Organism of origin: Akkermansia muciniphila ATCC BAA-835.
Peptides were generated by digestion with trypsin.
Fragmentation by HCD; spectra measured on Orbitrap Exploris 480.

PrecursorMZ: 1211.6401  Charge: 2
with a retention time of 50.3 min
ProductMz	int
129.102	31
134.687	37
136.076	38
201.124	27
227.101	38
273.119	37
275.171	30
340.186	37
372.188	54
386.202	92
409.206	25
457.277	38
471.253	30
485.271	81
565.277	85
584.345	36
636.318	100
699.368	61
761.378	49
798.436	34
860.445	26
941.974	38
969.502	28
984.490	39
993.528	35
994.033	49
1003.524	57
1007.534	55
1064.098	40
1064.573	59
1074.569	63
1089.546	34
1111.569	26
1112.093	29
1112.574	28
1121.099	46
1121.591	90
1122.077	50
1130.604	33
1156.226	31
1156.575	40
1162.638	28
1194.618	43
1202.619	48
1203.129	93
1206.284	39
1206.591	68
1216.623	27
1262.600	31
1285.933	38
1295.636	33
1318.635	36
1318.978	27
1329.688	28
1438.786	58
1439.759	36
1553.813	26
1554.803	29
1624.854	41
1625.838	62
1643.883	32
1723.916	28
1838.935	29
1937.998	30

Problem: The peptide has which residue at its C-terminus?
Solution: That is tyrosine (Y).

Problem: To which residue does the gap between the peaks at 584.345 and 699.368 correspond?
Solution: The distance between the peaks is 115.023, which fits the residue mass of aspartate (D), 115.027.

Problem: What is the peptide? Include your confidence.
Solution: LSGQVVDVADFERKVAEGILNY - almost certain, 99%

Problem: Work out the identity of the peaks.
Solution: 409.206 is y3, 1162.638 is y10, 1438.786 is y12, 1553.813 is y13, 1624.854 is y14, 1723.916 is y15, 1838.935 is y16, 1937.998 is y17, 969.502 is y17^2, 1111.569 is y20^2, 201.124 is b2, 386.202 is b4, 485.271 is b5, 584.345 is b6, 699.368 is b7, 798.436 is b8, 984.490 is b10, 1643.883 is b15, 1007.534 is b19^2, 1121.099 is b21^2, 761.378 is y7-H2O, 860.445 is y8-H2O, 1074.569 is y19-NH3^2, 1625.838 is b15-H2O, 941.974 is b18-H2O^2, 1112.093 is b21-H2O^2, 1112.574 is b21-NH3^2, 457.277 is a5, 1202.619 is precursor-H2O^2, 1203.129 is precursor-NH3^2, 273.119 is internal SGQ, 372.188 is internal SGQV, 136.076 is immonium Y, 1121.591 is b21^2 M+1

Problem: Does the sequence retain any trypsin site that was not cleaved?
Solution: 2, located after R13 and K14.